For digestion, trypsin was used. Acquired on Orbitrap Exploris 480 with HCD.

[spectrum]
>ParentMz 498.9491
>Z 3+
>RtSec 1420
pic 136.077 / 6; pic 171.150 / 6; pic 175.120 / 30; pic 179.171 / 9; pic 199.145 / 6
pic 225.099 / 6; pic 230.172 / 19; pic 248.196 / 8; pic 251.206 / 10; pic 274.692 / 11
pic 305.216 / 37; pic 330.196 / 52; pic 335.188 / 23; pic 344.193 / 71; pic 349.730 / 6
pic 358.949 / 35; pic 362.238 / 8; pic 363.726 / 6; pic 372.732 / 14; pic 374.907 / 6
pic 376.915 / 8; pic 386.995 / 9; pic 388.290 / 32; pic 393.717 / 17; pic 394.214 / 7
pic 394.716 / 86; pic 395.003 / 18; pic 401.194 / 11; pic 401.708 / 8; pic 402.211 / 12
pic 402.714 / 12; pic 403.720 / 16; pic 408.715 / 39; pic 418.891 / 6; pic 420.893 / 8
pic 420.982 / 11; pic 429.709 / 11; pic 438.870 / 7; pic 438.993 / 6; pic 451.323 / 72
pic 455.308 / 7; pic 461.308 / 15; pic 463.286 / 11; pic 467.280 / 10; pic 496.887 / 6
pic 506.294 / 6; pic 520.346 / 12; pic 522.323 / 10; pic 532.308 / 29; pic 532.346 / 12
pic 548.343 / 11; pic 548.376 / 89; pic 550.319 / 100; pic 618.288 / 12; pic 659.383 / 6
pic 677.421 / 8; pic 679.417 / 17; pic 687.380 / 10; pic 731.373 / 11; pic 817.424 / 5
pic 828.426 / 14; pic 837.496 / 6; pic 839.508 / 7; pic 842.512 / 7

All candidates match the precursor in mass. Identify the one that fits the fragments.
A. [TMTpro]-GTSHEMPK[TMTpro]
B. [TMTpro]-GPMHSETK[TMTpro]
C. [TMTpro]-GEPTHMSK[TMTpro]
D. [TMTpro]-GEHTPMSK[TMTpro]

[TMTpro]-GTSHEMPK[TMTpro], labeled A.

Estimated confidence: 99%
Assigned peaks:
- int(SH), 225.10
- y2++, 274.69
- cleaved tag, 305.22
- b4-H2O++, 335.19
- b4++, 344.19
- b1+, 362.24
- b5++, 408.72
- y1+, 451.32
- b2+, 463.29
- a3+, 522.32
- b3-H2O+, 532.31
- y2+, 548.38
- b3+, 550.32
- a4+, 659.38
- y3+, 679.42
- b4+, 687.38